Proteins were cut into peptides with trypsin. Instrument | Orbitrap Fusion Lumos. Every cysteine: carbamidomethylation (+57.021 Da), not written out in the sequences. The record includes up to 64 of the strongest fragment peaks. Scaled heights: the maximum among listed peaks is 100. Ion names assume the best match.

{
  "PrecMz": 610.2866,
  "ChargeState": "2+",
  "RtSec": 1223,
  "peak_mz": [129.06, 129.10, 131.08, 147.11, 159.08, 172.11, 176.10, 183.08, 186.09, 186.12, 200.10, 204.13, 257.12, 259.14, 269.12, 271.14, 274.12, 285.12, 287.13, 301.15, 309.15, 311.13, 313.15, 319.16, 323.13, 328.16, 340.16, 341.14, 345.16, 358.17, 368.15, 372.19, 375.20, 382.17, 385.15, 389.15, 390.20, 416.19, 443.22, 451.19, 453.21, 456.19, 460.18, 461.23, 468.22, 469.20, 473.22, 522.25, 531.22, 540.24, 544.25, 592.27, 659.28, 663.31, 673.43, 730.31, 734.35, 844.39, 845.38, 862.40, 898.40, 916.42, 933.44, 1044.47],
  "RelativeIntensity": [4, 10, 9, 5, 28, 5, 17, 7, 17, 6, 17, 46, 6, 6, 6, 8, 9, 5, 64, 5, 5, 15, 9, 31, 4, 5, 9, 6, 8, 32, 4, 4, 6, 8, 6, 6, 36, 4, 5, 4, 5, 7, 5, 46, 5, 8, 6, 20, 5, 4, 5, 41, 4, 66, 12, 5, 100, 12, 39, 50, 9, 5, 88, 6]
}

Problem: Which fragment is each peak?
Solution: 147.11 (y1 +K), 204.13 (y2 +G), 319.16 (y3 +D), 390.20 (y4 +A), 461.23 (y5 +A), 592.27 (y6 +M), 663.31 (y7 +A), 734.35 (y8 +A), 862.40 (y9 +Q), 933.44 (y10 +A), 159.08 (b2 +TG), 287.13 (b3 +Q), 358.17 (b4 +A), 129.10 (y1-H2O), 186.12 (y2-H2O), 301.15 (y3-H2O), 372.19 (y4-H2O), 443.22 (y5-H2O), 844.39 (y9-H2O), 845.38 (y9-NH3), 916.42 (y10-NH3), 1044.47 (y11-NH3), 522.25 (y11-H2O++), 269.12 (b3-H2O), 340.16 (b4-H2O), 341.14 (b4-NH3), 468.22 (b5-H2O), 469.20 (b5-NH3), 540.24 (b6-NH3), 131.08 (a2), 259.14 (a3), 172.11 (int(QA-CO)), 186.09 (int(GQ)), 200.10 (int(QA)), 257.12 (int(GQA)), 271.14 (int(AQA)), 274.12 (int(AAM)), 328.16 (int(QAQ)), 345.16 (int(AAMA)), 389.15 (int(MAAD))

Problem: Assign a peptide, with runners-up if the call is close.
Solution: TGQAQAAMAADGK, 0.99

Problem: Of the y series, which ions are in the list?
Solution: y1, y2, y3, y4, y5, y6, y7, y8, y9 and y10.

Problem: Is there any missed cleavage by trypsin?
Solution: There are none.